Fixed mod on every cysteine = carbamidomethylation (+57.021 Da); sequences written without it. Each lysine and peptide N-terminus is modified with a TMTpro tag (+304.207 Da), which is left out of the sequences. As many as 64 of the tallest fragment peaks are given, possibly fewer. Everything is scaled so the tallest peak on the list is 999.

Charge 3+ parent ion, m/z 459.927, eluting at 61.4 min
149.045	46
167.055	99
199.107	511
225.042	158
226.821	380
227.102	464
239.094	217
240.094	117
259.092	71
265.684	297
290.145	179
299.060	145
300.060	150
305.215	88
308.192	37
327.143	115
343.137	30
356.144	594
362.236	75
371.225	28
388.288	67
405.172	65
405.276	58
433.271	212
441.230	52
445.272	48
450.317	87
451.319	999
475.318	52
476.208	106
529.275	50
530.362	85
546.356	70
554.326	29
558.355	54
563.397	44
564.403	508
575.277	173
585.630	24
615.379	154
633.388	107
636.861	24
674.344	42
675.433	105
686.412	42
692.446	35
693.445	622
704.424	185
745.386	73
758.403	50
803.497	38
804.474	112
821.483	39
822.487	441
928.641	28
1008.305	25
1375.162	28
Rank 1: GALSAVVADS(fo)R
Confidence: 0.90
Formula: C52[13C]7H101N15[15N]2O20 | Precursor neutral mass: 1376.759 Da | Stretches of unproven order: S10-R11
Fragment assignments:
290.145: y2
305.215: intact tag
362.236: b1
405.172: y3
405.276: a2
433.271: b2
476.208: y4
546.356: b3
575.277: y5
615.379: b4-H2O
633.388: b4
674.344: y6
686.412: b5-H2O
704.424: b5
745.386: y7
803.497: b6

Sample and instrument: Protease for the digest: trypsin. Acquisition was done on Orbitrap Fusion Lumos.